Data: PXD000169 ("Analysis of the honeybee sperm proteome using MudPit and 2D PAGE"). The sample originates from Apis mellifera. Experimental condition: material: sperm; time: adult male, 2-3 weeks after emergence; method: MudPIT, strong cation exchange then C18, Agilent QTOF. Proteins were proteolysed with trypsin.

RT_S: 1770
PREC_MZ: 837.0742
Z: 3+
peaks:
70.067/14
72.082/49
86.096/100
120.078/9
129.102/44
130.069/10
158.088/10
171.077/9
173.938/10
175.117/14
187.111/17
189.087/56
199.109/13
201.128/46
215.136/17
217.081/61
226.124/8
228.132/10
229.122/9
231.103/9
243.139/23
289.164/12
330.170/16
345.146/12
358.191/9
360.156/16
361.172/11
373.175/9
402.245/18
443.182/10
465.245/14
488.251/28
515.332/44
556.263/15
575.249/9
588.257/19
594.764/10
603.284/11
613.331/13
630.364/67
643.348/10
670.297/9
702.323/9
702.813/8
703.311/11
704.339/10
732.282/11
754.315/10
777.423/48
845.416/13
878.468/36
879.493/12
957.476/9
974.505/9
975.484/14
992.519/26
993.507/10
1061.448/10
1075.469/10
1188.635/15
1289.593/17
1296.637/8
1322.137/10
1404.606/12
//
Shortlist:
  SELEDKPFDVEDLNTFDILNR: 0.99
Molecular formula: C110H169N27O40; Explained intensity: 64%; Bond coverage: 14 of 20; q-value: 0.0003; Protein match: MICOS complex subunit MIC60 (408548, A0A7M7LQI1); Protein positions: 663-683; Species: Apis mellifera; Neutral mass: 2508.201 Da
Peak annotations: [(70.067, "P immonium"), (72.082, "V immonium"), (86.096, "L/I immonium"), (120.078, "F immonium"), (158.088, "y1-NH3+"), (175.117, "y1+"), (189.087, "a2+"), (217.081, "b2+"), (228.132, "int LN"), (289.164, "y2+"), (330.170, "b3+"), (360.156, "int PFD"), (373.175, "int EDK"), (402.245, "y3+"), (488.251, "y8-NH3++"), (515.332, "y4+"), (588.257, "int PFDVE"), (613.331, "y5-NH3+"), (630.364, "y5+"), (702.323, "b6+"), (702.813, "b12++"), (703.311, "b12++ M+1"), (777.423, "y6+"), (878.468, "y7+"), (974.505, "y8-H2O+"), (975.484, "y8-NH3+"), (992.519, "y8+"), (993.507, "y8+ M+1"), (1061.448, "b9+"), (1289.593, "b11+"), (1404.606, "b12+")]